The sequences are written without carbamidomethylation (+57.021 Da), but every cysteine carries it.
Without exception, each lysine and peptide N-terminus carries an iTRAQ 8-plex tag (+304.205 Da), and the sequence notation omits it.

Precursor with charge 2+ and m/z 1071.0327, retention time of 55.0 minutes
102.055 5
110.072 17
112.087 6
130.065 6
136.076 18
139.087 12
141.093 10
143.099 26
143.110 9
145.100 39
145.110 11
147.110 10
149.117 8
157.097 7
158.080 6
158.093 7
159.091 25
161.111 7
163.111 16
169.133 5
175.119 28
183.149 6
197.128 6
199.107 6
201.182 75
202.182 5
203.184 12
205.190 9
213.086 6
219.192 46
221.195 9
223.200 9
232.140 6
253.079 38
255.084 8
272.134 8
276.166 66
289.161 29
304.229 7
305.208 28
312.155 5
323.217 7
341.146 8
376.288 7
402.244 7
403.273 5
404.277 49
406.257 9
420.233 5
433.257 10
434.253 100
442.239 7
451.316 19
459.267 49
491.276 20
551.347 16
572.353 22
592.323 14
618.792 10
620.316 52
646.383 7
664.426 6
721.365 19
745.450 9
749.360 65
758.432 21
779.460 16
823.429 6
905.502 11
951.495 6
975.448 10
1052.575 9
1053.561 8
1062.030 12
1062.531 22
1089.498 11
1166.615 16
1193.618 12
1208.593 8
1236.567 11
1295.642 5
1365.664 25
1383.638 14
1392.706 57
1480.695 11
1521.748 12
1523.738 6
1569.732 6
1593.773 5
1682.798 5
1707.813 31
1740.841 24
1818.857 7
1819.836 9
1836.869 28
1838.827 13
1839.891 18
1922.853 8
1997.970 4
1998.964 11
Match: EGEEPENFFWIGIGGR (confident, 99%)
Formula: C91[13C]7H141N24[15N]O29 | Theoretical neutral mass: 2140.0532 Da | Precursor error: -1.1 ppm | Explained intensity: 45% | Cleavages seen: 15 of 15 | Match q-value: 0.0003 | Species: Penaeus vannamei | Measured neutral mass: 2140.051 Da
Identified fragments: imm E (102.055) | imm R-NH3 (112.087) | y1-NH3 (158.093) | imm W (159.091) | y1 (175.119) | y2 (232.140) | y3-NH3 (272.134) | y3 (289.161) | PEN internal (341.146) | y4 (402.244) | a1 (406.257) | b1 (434.253) | y5-NH3 (442.239) | y5 (459.267) | b2 (491.276) | y6 (572.353) | a3 (592.323) | b3 (620.316) | a4 (721.365) | b4 (749.360) | y7 (758.432) | y8 (905.502) | b6 (975.448) | y9 (1052.575) | p-H2O^2+ (1062.030) | p-NH3^2+ (1062.531) | b7 (1089.498) | y10 (1166.615) | b8 (1236.567) | y11 (1295.642) | b9 (1383.638) | y12 (1392.706) | y13 (1521.748) | b10 (1569.732) | b11 (1682.798) | y15 (1707.813)

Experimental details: In terms of species, the sample is from Penaeus vannamei. Sample conditions: material: hepatopancreas; treatment: white spot syndrome virus infection; time: 12 h post infection. Enzyme used for proteolysis: trypsin. For these measurements the instrument was Q Exactive HF.